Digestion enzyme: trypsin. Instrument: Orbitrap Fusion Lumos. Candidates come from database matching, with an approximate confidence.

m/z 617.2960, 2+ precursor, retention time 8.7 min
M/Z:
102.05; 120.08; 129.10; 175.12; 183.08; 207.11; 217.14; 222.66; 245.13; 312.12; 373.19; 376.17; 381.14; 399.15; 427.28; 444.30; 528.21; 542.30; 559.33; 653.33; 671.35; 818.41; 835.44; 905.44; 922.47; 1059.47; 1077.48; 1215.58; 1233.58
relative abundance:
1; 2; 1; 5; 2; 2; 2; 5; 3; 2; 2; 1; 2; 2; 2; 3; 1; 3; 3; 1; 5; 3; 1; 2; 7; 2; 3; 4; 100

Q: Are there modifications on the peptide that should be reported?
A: Yes, the peptide is modified: cyclisation to pyroglutamate on the N-terminus.

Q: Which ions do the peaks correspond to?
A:
102.05 immonium E
120.08 immonium F
175.12 y1
183.08 b2
312.12 b3
381.14 b4-H2O
399.15 b4
427.28 y3-NH3
444.30 y3
528.21 b5-H2O
542.30 y4-NH3
559.33 y4
671.35 y5-NH3
818.41 y6-NH3
835.44 y6
905.44 y7-NH3
922.47 y7
1059.47 b9
1233.58 precursor

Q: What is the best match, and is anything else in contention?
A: (-17.03)-QAESFEDLRR (confidence 99%)

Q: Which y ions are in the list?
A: y1, y3, y4, y6 and y7.

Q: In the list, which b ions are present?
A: b2, b3, b4 and b9.

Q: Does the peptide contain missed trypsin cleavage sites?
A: 1, C-terminal to R9.

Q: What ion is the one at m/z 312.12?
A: The ion observed at m/z 312.12 is b3. It represents the first 3 residues (QAE), charge 1+.